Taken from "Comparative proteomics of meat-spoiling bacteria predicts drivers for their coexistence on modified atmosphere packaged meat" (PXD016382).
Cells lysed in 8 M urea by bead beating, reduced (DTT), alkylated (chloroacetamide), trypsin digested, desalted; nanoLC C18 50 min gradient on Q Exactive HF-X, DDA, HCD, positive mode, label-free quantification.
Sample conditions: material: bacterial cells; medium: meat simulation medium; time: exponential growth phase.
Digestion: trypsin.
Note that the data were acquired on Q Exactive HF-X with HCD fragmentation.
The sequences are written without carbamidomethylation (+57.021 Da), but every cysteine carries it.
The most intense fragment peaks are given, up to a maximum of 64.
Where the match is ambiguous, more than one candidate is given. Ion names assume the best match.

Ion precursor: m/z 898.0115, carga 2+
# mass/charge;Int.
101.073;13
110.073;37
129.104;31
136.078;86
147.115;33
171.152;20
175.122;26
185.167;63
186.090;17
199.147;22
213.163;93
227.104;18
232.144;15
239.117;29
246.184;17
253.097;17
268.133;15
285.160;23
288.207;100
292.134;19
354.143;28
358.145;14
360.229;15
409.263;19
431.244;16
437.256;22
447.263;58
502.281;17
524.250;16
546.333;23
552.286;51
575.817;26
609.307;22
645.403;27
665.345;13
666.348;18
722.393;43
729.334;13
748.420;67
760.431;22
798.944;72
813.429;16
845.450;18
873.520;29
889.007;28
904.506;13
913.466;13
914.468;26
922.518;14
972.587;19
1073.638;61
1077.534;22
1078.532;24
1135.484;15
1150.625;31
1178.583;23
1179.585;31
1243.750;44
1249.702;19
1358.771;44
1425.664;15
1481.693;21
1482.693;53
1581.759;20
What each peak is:
immonium H	110.07
y1-H2O	129.10
y1	147.12
a2	171.15
internal VL-CO	185.17
b2	199.15
internal VL	213.16
internal TH	239.12
y2	246.18
internal HD	253.10
y3	360.23
a4	409.26
b4	437.26
y4	447.26
y5	546.33
b5	552.29
b11^2	575.82
b6	609.31
y6	645.40
b7	722.39
y14^2	748.42
y7	760.43
y15^2	798.94
y8	873.52
precursor-H2O^2	889.01
b9-H2O	904.51
b9	922.52
y9	972.59
y10	1073.64
b11	1150.63
y12	1243.75
b12	1249.70
y13	1358.77
Proposed peptide: VVTHDGITVLDVVSNVK (prob. 0.99)
Mods: none; Precursor mass error: +11.0 ppm; Share of listed intensity explained: 60%; Protein match: Large ribosomal subunit protein uL4 (rplD, A0AAW9JW07); Protein positions: 175-191; Protein's organism: Carnobacterium maltaromaticum; Neutral mass: 1794.008 Da